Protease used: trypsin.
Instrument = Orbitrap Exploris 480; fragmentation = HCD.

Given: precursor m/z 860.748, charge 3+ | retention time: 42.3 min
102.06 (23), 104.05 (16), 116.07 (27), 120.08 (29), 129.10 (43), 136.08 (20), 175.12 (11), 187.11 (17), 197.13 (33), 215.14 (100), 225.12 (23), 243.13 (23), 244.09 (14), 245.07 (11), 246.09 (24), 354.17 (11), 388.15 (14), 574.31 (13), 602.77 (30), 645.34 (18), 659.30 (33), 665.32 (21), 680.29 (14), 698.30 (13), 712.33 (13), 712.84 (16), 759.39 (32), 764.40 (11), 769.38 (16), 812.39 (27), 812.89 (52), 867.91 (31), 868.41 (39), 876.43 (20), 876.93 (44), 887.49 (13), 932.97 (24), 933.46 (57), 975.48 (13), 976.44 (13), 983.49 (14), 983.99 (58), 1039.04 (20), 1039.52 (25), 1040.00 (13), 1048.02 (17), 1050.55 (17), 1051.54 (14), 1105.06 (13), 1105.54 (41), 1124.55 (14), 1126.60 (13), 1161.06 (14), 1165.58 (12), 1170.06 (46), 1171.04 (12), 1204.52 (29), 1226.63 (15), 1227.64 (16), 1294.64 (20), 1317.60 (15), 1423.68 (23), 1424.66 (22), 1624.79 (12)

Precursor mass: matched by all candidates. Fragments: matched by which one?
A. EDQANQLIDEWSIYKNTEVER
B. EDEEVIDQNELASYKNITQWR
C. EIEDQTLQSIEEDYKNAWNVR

EIEDQTLQSIEEDYKNAWNVR, listed as C. b and y ion matches: 2 for A, 4 for B and 15 for C.

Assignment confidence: 99%
Identified fragments: 175.12 -> y1, 574.31 -> y4, 645.34 -> y5, 759.39 -> y6, 887.49 -> y7, 1050.55 -> y8, 1165.58 -> y9, 1294.64 -> y10, 1423.68 -> y11, 712.33 -> y11 2+, 812.39 -> y13 2+, 876.43 -> y14 2+, 932.97 -> y15 2+, 983.49 -> y16 2+, 243.13 -> b2, 867.91 -> y14-NH3 2+, 1161.06 -> y19-NH3 2+, 225.12 -> b2-H2O, 354.17 -> b3-H2O, 698.30 -> b6-H2O, 102.06 -> a1, 215.14 -> a2, 136.08 -> Y immonium, 712.84 -> y11 2+ 13C, 812.89 -> y13 2+ 13C, 868.41 -> y14-NH3 2+ 13C